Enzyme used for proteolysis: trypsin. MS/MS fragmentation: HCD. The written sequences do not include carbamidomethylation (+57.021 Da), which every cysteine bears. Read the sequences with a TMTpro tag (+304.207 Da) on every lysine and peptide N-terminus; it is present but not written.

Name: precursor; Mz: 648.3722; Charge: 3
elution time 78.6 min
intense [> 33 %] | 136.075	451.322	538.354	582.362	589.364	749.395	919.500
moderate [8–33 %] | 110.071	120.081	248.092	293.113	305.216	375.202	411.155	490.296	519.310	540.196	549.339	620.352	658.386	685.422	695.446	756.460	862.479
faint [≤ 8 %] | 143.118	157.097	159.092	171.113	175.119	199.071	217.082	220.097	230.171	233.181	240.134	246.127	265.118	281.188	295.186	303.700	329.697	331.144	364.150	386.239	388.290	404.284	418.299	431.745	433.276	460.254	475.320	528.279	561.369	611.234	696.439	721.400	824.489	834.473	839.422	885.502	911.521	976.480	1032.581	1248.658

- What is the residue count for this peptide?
  It contains 12 residues.

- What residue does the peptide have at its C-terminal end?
  Lysine [K].

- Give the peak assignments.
  451.322 [y1], 582.362 [y2], 695.446 [y3], 824.489 [y4], 911.521 [y5], 433.276 [b1], 490.296 [b2], 589.364 [b3], 749.395 [b4], 862.479 [b5], 919.500 [b6], 1032.581 [b7], 1248.658 [b9], 561.369 [a3], 721.400 [a4], 331.144 [internal CIG], 305.216 [tag ion]

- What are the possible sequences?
  QGVCIGLSEIMK
Probability: 0.99

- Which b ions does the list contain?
  b1, b2, b3, b4, b5, b6, b7 and b9.

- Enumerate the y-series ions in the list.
  y1, y2, y3, y4 and y5.

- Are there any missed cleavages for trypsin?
  Zero missed sites.